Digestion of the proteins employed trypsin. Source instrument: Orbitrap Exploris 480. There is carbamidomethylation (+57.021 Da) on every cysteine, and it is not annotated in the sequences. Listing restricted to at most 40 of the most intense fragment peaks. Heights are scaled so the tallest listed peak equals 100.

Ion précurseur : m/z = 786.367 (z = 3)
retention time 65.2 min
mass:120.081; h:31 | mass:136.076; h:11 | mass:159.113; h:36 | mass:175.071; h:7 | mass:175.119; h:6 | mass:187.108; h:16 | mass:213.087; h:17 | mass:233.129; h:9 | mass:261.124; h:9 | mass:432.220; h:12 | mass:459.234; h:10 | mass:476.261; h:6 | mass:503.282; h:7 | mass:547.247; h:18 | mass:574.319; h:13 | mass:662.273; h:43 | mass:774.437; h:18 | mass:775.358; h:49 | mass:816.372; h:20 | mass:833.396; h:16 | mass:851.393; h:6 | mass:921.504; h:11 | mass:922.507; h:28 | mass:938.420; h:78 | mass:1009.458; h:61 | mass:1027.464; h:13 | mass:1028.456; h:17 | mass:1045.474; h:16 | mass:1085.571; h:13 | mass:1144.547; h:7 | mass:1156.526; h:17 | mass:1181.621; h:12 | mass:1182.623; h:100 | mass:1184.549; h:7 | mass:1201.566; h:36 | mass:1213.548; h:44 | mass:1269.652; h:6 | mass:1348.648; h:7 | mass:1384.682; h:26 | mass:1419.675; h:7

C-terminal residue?
Arginine, R.

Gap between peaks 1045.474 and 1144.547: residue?
Gap of 99.073 observed, consistent with residue mass 99.068 for valine (V).

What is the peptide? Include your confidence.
{"QPHLPMEPDVGFAYIDDQER": "99%"}

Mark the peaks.
F immonium 120.081; Y immonium 136.076; y1 175.119; int PD 213.087; y3 432.220; b4-17 459.234; b4 476.261; y4 547.247; y5 662.273; y6 775.358; b7-17 816.372; b7 833.396; y7 938.420; y8 1009.458; b18^2+ 1027.464; b9-17 1028.456; b9 1045.474; b10 1144.547; y9 1156.526; b11-17 1184.549; b11 1201.566; y10 1213.548; b13 1419.675

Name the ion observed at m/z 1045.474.
The identity of the m/z 1045.474 peak is b9: the first 9 residues (QPHLPMEPD), charge 1+.

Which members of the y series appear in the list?
y1, y3, y4, y5, y6, y7, y8, y9 and y10.